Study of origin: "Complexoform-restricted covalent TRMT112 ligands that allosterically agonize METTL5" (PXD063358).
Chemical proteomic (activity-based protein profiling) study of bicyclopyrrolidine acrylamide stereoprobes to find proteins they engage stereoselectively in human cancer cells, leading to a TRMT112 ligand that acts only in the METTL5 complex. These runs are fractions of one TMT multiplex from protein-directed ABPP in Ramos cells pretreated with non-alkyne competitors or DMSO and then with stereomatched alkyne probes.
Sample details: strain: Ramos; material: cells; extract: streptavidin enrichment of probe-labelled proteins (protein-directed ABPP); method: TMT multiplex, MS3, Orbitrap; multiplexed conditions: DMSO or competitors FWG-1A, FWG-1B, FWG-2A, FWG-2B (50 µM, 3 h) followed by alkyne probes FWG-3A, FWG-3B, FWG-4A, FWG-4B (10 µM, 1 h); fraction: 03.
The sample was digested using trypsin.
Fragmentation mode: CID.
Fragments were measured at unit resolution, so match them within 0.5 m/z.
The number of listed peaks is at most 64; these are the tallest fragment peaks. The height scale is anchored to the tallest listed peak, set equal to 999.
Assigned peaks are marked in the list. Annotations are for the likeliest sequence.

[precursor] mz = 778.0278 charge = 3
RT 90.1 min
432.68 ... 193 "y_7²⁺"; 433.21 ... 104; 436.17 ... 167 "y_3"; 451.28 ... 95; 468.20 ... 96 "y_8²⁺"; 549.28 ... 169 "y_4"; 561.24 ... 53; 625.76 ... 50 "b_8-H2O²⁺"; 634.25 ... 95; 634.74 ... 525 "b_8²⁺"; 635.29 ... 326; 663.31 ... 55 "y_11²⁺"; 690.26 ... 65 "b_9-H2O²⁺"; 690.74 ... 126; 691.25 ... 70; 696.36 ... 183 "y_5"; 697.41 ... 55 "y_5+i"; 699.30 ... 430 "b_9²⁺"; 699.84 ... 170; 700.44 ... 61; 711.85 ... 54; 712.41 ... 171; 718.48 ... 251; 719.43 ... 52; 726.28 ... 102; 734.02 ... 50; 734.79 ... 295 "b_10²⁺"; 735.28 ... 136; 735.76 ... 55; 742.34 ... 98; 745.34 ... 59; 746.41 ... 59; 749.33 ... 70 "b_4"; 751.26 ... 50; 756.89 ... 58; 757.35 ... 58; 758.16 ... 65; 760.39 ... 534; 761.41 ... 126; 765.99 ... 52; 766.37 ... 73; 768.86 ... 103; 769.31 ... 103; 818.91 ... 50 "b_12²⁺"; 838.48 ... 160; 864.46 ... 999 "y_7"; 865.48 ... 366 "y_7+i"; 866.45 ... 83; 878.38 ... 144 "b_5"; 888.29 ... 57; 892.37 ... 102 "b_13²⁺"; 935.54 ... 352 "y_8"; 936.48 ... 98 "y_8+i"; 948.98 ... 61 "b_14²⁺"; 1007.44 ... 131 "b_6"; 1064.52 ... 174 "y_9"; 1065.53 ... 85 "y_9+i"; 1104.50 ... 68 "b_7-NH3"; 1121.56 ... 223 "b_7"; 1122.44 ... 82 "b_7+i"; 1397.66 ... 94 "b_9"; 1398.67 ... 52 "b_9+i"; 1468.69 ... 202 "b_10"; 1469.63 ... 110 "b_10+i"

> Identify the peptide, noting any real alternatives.
[TMTpro]-EAEDEENFEAPAFLNM[Oxidation]R
Estimated confidence: 99%
Competing matches: none

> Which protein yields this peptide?
Cell division cycle-associated protein 2 (CDCA2, Q69YH5), residues 372 to 388.

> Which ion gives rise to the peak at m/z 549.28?
Peak at m/z 549.28, assigned y_4: the last 4 residues (LNMR), charge 1+.